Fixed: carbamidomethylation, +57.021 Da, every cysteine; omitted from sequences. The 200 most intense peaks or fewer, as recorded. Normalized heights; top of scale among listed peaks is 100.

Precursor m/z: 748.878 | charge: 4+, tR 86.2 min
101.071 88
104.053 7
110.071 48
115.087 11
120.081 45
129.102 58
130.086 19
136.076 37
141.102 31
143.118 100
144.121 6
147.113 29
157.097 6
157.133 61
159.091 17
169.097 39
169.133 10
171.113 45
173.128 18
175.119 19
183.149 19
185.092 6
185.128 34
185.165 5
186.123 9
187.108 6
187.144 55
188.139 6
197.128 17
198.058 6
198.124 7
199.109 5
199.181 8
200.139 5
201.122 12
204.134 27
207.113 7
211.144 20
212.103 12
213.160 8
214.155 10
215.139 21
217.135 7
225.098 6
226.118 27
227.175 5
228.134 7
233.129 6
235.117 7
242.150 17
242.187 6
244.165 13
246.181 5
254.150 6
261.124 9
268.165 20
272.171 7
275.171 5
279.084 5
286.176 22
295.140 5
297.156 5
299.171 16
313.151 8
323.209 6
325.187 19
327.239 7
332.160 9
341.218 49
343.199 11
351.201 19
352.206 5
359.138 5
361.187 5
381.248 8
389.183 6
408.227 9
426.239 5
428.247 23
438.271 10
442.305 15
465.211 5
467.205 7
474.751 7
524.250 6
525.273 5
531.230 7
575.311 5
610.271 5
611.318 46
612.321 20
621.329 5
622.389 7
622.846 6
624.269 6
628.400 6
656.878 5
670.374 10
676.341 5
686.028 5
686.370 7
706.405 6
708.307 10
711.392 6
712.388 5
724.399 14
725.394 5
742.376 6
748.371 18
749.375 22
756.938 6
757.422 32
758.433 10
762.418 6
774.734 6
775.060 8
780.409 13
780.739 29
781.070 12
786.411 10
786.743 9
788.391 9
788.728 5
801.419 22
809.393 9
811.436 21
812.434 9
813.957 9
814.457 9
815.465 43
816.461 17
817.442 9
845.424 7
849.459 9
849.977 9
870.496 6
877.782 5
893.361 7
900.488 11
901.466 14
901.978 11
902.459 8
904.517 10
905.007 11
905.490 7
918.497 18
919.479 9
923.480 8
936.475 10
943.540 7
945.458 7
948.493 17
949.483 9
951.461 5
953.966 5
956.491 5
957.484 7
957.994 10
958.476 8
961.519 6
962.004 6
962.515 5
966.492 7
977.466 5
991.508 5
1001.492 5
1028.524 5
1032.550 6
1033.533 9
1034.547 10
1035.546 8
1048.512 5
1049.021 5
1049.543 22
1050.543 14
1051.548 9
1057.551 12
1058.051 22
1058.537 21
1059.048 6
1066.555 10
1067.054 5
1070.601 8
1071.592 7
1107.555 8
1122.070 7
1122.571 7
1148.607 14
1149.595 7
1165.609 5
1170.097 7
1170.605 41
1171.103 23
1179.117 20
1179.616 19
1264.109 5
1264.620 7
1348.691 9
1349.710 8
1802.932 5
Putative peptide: GLQPAYGYGM(+15.99)HPAWVSLVTHSLPYFGK
Probability correct: 0.99
Other possibilities: none close
PTMs: oxidation on M10 | Chemical formula: C142H202N34O36S | Monoisotopic mass: 2991.4742 Da | Explained intensity: 31% | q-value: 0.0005 | Taxon: Homo sapiens | Order not shown by the fragments: G1-L2, P4-Y6, G7-A13, W14-L17, P23-Y24
Annotated peaks: 101.07 Q immonium | 104.05 M immonium | 110.07 H immonium | 120.08 F immonium | 129.10 y1-H2O | 130.09 y1-NH3 | 136.08 Y immonium | 143.12 a2 | 144.12 a2 isotope | 147.11 y1 | 159.09 W immonium | 171.11 b2 | 186.12 y2-H2O | 187.11 y2-NH3 | 204.13 y2 | 297.16 internal QPA | 299.17 b3 | 332.16 internal PAY | 351.20 y3 | 352.21 y3 isotope | 389.18 internal PAYG | 465.21 internal PYFG | 474.75 y8(2+) | 525.27 y9(2+) | 611.32 y5 | 612.32 y5 isotope | 724.40 y6 | 788.39 y21(3+) | 788.73 y21(3+) isotope | 811.44 y7 | 812.43 y7 isotope | 817.44 y14(2+) | 948.49 y8 | 1049.54 y9 | 1050.54 y9 isotope | 1051.55 y9 2nd isotope | 1148.61 y10

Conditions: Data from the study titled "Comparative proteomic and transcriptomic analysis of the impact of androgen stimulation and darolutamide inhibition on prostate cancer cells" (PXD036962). Taxon: Homo sapiens. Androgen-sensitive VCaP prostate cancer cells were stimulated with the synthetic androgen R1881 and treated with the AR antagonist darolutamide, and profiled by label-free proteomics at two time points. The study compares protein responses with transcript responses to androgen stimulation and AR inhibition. The sample: strain: VCaP; material: prostate cancer cell line. The protease used was trypsin. Precursors were fragmented using HCD; instrument: Q Exactive Plus.